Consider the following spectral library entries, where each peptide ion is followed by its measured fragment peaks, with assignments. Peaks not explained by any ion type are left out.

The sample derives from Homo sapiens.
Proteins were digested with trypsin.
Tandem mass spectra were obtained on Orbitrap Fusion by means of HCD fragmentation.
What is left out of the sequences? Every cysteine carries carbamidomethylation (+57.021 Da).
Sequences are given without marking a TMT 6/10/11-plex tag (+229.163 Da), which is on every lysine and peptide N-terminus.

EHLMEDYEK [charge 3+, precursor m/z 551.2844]
(136.075,23%) immonium Y
(230.169,41%) cleaved tag
(233.095,3%) ME-28 internal
(248.639,20%) b2^2
(261.091,4%) ME internal
(305.180,18%) b3^2
(331.215,7%) a1
(359.211,23%) b1
(370.701,3%) b4^2
(376.117,5%) MED internal
(376.275,34%) y1
(435.221,5%) b5^2
(468.274,17%) a2
(487.305,9%) y2-18
(492.734,6%) b6^2
(496.270,100%) b2
(505.317,26%) y2
(581.357,7%) a3
(609.354,28%) b3
(668.380,22%) y3
(783.406,15%) y4
(894.434,5%) y5-18
(912.450,8%) y5
(984.458,5%) b6
Confidence: very high, 99%